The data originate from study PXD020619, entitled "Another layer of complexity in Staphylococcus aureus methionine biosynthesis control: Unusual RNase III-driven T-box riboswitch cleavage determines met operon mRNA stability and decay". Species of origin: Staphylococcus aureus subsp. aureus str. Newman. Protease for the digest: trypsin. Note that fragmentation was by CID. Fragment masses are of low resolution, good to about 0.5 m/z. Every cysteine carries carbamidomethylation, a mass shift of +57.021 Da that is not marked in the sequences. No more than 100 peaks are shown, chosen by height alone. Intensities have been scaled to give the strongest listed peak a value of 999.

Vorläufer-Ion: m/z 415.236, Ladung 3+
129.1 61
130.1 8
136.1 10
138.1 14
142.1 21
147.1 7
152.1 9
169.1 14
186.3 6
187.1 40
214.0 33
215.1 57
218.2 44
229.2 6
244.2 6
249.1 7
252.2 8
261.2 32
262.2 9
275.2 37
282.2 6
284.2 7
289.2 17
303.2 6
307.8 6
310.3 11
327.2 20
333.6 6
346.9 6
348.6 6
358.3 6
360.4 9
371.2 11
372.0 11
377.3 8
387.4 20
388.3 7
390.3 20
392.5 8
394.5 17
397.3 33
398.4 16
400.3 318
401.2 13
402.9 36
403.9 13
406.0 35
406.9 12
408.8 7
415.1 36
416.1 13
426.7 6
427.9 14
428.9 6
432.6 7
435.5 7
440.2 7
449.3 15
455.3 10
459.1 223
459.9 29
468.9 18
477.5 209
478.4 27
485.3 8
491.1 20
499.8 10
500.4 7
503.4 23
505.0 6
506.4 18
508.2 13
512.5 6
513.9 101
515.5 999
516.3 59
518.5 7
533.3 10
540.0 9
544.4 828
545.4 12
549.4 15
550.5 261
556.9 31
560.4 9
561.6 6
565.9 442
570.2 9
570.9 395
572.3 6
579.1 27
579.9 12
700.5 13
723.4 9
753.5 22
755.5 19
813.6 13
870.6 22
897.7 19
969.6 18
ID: LTLYSYIDKK
Match probability: 99%
Mods: none; Calculated mass: 1242.6860 Da; Protein's organism: Staphylococcus aureus; Order taken from the database: S5-Y6
Fragment annotation: 129.1 y(1)-18; 187.1 a(2); 215.1 b(2); 275.2 y(2); 390.3 y(3); 459.1 y(7)^2; 491.1 b(4); 503.4 y(4); 515.5 y(8)^2; 556.9 y(9)-18^2; 565.9 y(9)^2; 753.5 y(6)